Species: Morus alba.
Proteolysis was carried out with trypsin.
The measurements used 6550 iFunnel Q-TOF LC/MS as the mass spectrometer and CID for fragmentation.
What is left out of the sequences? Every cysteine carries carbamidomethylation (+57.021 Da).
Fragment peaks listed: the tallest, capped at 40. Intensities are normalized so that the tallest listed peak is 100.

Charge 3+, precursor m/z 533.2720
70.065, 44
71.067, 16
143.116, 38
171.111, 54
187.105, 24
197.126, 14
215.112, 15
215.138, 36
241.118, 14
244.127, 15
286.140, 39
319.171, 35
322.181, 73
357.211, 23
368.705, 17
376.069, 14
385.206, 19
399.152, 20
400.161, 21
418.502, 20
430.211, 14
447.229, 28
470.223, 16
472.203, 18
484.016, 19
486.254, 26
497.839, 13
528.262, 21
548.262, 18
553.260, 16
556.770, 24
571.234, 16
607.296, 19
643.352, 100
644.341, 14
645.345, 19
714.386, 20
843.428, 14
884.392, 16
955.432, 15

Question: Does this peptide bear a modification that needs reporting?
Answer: Negative.

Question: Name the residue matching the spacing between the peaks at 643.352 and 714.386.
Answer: Here the gap is 71.034, a match for alanine (A) with its residue mass of 71.037.

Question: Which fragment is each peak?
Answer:
* 319.171 = y3
* 447.229 = y4
* 643.352 = y6
* 322.181 = y6^2
* 714.386 = y7
* 843.428 = y8
* 528.262 = y10^2
* 556.770 = y11^2
* 607.296 = y12^2
* 171.111 = b2
* 286.140 = b3
* 385.206 = b4
* 486.254 = b5
* 884.392 = b9
* 955.432 = b10
* 430.211 = y4-NH3
* 215.112 = y4-H2O^2
* 548.262 = y11-NH3^2
* 143.116 = a2
* 357.211 = a4
* 197.126 = int(PV)
* 399.152 = int(GPDE)
* 70.065 = imm(P)

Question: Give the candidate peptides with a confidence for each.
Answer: AVDVTGPDEAPVQGSR
Confidence in the match: high, 90%
Runners-up: none

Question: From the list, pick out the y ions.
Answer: y3, y4, y6, y7, y8, y10, y11 and y12.